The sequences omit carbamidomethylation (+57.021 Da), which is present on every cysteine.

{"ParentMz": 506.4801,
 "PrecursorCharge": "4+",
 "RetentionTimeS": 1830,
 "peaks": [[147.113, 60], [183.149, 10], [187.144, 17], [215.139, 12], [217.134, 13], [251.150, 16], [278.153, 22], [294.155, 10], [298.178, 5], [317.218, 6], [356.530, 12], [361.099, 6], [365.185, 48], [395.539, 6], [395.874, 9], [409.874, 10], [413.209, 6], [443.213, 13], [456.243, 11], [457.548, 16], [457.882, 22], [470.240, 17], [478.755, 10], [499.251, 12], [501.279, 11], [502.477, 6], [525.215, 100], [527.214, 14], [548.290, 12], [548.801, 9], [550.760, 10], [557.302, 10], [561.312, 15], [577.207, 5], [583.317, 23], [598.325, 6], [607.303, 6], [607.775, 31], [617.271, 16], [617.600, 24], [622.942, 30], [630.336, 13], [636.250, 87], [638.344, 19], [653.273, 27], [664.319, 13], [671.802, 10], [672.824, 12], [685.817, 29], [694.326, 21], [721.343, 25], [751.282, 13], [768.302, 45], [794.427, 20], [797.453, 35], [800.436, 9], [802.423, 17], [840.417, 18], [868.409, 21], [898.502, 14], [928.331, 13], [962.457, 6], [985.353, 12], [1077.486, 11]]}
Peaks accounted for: y1 +K = 147.11 | y2 +M = 278.15 | y3 +S = 365.19 | y4 +C = 525.22 | y5 +Q = 653.27 | y6 +D = 768.30 | y7 +C = 928.33 | y8 +G = 985.35 | y15+++ = 622.94 | b2 +[+43.0058]-IH = 294.16 | b6 = 794.43 | b9++ +PFG = 548.29 | b11++ +CD = 685.82 | b11+++ = 457.55 | y5-NH3 = 636.25 | y6-NH3 = 751.28 | int SREK = 501.28 | int PFGCD = 577.21 | b11+++ M+1 = 457.88
Top hit: [+43.0058]-IHSREKPFGCDQCSMK (prob. 0.99)
PTMs: carbamylation on the N-terminus
Molecular formula: C82H131N27O27S3
Mass error: +2.1 ppm
Explained intensity: 49%
Bonds covered: 11 of 15
Observed mass: 2021.891 Da
Order not shown by the fragments: S3-K6, P7-F8

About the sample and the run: Taxon: Homo sapiens. Conditions of this sample: strain: U2OS; treatment: untreated; time: 0 h; extract: His10-SUMO-2 conjugate purification (denaturing). The sample was digested using trypsin. The technique used to fragment the peptides was HCD.